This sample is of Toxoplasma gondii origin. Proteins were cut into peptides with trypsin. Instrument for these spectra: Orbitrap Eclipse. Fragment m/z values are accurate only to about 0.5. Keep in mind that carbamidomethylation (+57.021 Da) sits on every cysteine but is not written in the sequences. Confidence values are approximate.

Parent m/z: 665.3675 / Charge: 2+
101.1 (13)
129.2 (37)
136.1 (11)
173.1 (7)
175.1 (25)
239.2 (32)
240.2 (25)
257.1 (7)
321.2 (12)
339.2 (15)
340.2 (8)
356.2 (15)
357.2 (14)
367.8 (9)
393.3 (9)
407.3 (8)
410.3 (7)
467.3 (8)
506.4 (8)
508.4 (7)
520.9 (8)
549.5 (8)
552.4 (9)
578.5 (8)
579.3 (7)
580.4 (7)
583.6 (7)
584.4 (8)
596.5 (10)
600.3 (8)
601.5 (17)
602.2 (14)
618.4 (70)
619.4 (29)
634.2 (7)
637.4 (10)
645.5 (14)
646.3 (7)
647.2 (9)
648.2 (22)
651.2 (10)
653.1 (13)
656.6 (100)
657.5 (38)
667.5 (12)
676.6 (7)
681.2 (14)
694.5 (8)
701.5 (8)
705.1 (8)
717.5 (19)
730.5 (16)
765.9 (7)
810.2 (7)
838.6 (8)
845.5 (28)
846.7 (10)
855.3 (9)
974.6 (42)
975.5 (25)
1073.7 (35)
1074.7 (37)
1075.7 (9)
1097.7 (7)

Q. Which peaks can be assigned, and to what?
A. 175.1 y(1), 393.3 y(3), 618.4 y(5), 717.5 y(6), 845.5 y(7), 974.6 y(8), 1073.7 y(9), 601.5 y(10)++, 257.1 b(2), 356.2 b(3), 578.5 b(10)++, 239.2 b(2)-H2O, 339.2 b(3)-NH3, 467.3 b(4)-H2O, 596.5 b(5)-NH3, 694.5 b(6)-H2O, 101.1 a(1), 656.6 prec-H2O++, 619.4 y(5) isotope, 846.7 y(7) isotope, 975.5 y(8) isotope

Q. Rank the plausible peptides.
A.
  QKVEQVPQAFR | 0.99